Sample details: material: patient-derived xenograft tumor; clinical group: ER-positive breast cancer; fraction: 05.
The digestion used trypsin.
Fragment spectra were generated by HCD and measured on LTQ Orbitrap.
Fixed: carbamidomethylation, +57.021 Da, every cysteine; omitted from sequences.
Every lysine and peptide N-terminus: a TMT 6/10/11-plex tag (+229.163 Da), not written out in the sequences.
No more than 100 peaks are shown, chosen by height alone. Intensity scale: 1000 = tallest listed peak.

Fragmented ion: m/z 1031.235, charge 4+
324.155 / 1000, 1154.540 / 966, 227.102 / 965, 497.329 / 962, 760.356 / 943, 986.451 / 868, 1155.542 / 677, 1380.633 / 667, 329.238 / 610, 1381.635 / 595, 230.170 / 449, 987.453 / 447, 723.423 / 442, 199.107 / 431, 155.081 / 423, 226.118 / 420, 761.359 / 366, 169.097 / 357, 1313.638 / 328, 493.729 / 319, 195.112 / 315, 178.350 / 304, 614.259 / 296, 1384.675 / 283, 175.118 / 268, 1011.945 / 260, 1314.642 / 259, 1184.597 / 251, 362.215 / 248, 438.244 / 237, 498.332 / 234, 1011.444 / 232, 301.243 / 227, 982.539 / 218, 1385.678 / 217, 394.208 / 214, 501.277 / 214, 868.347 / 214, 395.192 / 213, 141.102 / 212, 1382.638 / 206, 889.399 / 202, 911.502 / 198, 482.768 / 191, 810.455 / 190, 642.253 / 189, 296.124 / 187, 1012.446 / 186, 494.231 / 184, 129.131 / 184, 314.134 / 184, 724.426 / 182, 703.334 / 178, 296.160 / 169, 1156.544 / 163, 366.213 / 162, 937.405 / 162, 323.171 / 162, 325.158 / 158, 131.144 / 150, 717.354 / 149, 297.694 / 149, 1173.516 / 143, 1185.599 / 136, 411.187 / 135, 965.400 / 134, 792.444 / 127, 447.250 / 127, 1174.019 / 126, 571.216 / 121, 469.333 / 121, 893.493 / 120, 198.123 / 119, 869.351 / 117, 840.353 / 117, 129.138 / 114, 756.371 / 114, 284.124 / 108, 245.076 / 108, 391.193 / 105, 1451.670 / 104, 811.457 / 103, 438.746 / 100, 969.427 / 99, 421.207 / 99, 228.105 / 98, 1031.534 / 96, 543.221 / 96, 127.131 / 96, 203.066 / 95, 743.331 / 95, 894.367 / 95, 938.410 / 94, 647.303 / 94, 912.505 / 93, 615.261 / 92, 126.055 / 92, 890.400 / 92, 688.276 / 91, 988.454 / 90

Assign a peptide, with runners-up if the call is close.
1) VPAPESTASDEAPGAPAPPEPPESCAPEPAPEGPSQSER (0.99)

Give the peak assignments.
175.118,y1
391.193,y3
703.334,y6
760.356,y7
889.399,y8
986.451,y9
493.729,y9 2+
1154.540,y11
1380.633,y13
1451.670,y14
1011.444,y19 2+
329.238,b1
497.329,b3
723.423,b5
810.455,b6
911.502,b7
982.539,b8
1184.597,b10
1313.638,b11
1384.675,b12
743.331,y7-NH3
969.427,y9-NH3
792.444,b6-H2O
893.493,b7-H2O
301.243,a1
469.333,a3
141.102,int. PA-CO
155.081,int. PG
169.097,int. PA
195.112,int. PP
199.107,int. PE-CO
203.066,int. SD
226.118,int. APG
227.102,int. PE
245.076,int. DE
284.124,int. PEG
296.124,int. PES-H2O
314.134,int. PES
323.171,int. PGAP
324.155,int. PPE
394.208,int. PGAPA
395.192,int. PAPE
411.187,int. PPES
421.207,int. PPEP
571.216,int. PPESC
642.253,int. PPESCA
647.303,int. PPEPPE
230.170,cleaved tag
127.131,reporter ion
129.131,reporter ion
129.138,reporter ion
131.144,reporter ion
228.105,int. PE isotope
325.158,int. PPE isotope
494.231,y9 2+ isotope
498.332,b3 isotope
724.426,b5 isotope
761.359,y7 isotope
811.457,b6 isotope
890.400,y8 isotope
912.505,b7 isotope
987.453,y9 isotope
988.454,y9 2nd isotope
1011.945,y19 2+ isotope
1012.446,y19 2+ 2nd isotope
1155.542,y11 isotope
1156.544,y11 2nd isotope
1185.599,b10 isotope
1314.642,b11 isotope
1381.635,y13 isotope
1382.638,y13 2nd isotope
1385.678,b12 isotope

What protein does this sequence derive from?
Matrix-remodeling-associated protein 7 (Mxra7, Q9CZH7, Mus musculus), residues 34 to 72.

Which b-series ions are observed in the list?
b1, b3, b5, b6, b7, b8, b10, b11 and b12.